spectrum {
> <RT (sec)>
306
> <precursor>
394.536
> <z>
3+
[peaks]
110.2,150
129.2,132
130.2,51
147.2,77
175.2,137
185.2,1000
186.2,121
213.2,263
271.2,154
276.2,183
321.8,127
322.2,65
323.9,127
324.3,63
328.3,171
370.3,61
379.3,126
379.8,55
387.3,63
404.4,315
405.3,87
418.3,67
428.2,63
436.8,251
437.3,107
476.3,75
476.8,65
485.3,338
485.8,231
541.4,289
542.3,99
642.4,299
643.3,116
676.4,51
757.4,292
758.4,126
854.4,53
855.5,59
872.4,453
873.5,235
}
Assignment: LVPDDTHQTR - firm, 99%
PTMs: none; Formula: C49H80N16O18; Bonds covered: 8 of 9; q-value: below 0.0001; Organism: Nitrosopumilus maritimus; Neutral mass: 1180.586 Da; Residues the ladder does not order: L1-V2
Identified fragments: y_1 175.2; y_2 276.2; y_3 404.4; y_4 541.4; y_5 642.4; y_6 757.4; y_6^2 379.3; y_7 872.4; y_7^2 436.8; y_8^2 485.3; y_8^3 323.9; b_2 213.2; y_3-NH3 387.3; y_6-H2O^2 370.3; y_7-H2O 854.4; y_7-NH3 855.5; y_8-H2O^2 476.3; a_2 185.2; imm H 110.2; y_3 iso1 405.3; y_4 iso1 542.3; y_5 iso1 643.3; y_6 iso1 758.4; y_7 iso1 873.5

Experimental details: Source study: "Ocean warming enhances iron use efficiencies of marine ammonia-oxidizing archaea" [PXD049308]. The sample was sourced from Nitrosopumilus maritimus SCM1. Sample conditions: strain: SCM1; material: whole cells; medium: trace metal clean medium with 1 mM ammonia. Proteins were digested with trypsin. What were the spectra measured on? Orbitrap Fusion. Fragment m/z values are accurate only to about 0.5.